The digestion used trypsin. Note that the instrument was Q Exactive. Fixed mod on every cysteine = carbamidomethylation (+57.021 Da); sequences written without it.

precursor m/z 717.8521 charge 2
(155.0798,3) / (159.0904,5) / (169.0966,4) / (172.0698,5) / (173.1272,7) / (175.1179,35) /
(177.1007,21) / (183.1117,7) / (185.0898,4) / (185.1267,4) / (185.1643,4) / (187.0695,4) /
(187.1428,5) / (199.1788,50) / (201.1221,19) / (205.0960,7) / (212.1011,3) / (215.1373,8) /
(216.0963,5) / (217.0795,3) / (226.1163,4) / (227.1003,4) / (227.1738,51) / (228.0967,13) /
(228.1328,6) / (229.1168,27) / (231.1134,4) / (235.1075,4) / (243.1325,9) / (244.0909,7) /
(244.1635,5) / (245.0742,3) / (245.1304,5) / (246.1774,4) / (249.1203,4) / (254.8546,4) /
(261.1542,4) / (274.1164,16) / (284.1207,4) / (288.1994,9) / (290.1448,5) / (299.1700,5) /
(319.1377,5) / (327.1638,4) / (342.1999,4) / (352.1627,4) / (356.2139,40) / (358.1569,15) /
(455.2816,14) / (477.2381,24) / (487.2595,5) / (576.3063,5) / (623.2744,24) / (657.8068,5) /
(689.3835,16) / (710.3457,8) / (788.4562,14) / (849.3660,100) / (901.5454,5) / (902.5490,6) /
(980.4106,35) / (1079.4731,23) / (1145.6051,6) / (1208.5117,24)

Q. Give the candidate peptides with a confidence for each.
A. LLEVMPEGFEDR (very strong)

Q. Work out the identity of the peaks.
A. 175.12 y1, 177.10 internal GF-CO, 187.07 internal EG, 199.18 a2, 201.12 internal EV-CO, 205.10 internal GF, 215.14 internal LE-CO, 217.08 internal ED-CO, 227.10 internal PE, 227.17 b2, 229.12 internal EV, 231.11 internal VM, 243.13 internal LE, 245.07 internal ED, 284.12 internal PEG, 290.14 y2, 342.20 internal LEV, 356.21 b3, 455.28 b4, 623.27 y5, 849.37 y7, 980.41 y8, 1079.47 y9, 1208.51 y10

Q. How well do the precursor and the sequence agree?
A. From the calculated m/z, 717.8503, an error of +2.5 ppm follows.

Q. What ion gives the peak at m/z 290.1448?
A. Assignment for m/z 290.1448: y2, i.e. the last 2 residues (DR), charge 1+.